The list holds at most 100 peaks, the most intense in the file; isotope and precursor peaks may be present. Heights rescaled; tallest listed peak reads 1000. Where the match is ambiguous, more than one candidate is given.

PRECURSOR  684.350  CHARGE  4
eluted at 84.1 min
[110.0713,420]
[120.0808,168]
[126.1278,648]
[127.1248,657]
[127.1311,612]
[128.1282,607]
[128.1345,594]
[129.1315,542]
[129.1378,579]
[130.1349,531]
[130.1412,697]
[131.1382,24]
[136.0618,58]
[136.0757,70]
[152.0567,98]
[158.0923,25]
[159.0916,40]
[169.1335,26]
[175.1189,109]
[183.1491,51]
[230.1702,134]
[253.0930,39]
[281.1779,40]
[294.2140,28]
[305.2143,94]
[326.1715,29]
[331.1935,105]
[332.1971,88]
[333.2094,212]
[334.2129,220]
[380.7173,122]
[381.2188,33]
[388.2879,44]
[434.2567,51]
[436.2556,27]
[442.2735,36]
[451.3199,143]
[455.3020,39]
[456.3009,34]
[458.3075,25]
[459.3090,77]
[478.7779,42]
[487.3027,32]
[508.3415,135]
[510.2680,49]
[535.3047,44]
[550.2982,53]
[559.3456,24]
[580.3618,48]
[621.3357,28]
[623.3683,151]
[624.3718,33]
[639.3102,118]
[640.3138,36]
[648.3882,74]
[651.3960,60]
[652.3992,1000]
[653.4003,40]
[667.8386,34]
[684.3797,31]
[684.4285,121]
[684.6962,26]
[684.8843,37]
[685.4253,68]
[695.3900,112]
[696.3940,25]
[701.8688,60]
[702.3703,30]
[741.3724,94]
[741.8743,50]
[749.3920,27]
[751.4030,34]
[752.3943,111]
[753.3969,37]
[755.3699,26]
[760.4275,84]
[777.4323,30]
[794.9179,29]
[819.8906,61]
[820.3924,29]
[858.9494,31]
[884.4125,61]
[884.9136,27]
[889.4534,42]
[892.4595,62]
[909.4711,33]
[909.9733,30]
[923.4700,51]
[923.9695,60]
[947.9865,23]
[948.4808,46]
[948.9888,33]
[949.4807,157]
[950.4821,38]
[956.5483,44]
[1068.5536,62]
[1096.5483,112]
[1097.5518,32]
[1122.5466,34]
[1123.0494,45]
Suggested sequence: [TMTpro]-WAETVRPEEVSQEHIETAYR
Estimated confidence: very high, 99%
Close rivals: n/a
Mods: a TMTpro tag on the N-terminus
Bonds covered: 10 of 19
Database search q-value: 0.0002
Protein: Ubiquitin carboxyl-terminal hydrolase 48 (USP48, Q86UV5)
Position in protein: 14-33
Residues the ladder does not order: A2-E9, T17-Y19
Ion assignments: imm. H (110.0713), reporter ion (126.1278), reporter ion (127.1248), reporter ion (127.1311), reporter ion (128.1282), reporter ion (128.1345), reporter ion (129.1315), reporter ion (129.1378), reporter ion (130.1349), reporter ion (130.1412), reporter ion (131.1382), imm. Y (136.0757), y1-NH3 (158.0923), imm. W (159.0916), y1 (175.1189), cleaved tag (305.2143), y4 (510.2680), y5 (639.3102), y5 isotope (640.3138), b9^2 (701.8688), b9^2 isotope (702.3703), b10^2 (751.4030), y6 (752.3943), y6 isotope (753.3969), b11^2 (794.9179), b12^2 (858.9494), y7 (889.4534), b13^2 (923.4700), b13^2 isotope (923.9695), y19^2 (1122.5466), y19^2 isotope (1123.0494)
Probable co-eluting peptide: [TMTpro]-ETLEDGFPVHDGK[TMTpro], charge 3, m/z 684.70; its peaks: y1 (451.3199), y2 (508.3415), b2 (535.3047), y3 (623.3683), b3 (648.3882), y4 (760.4275), b4 (777.4323), b5 (892.4595), b6 (949.4807), y6 (956.5483), b7 (1096.5483)

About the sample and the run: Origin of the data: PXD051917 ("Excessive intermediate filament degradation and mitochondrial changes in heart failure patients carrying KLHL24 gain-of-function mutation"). The sample was obtained from Homo sapiens. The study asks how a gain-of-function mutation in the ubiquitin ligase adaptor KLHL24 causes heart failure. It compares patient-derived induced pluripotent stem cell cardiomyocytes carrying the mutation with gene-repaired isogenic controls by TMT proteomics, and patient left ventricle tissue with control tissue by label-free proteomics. The peptides come from proteins digested with trypsin. Peptides were fragmented with HCD and the spectra were recorded on Orbitrap Exploris 480.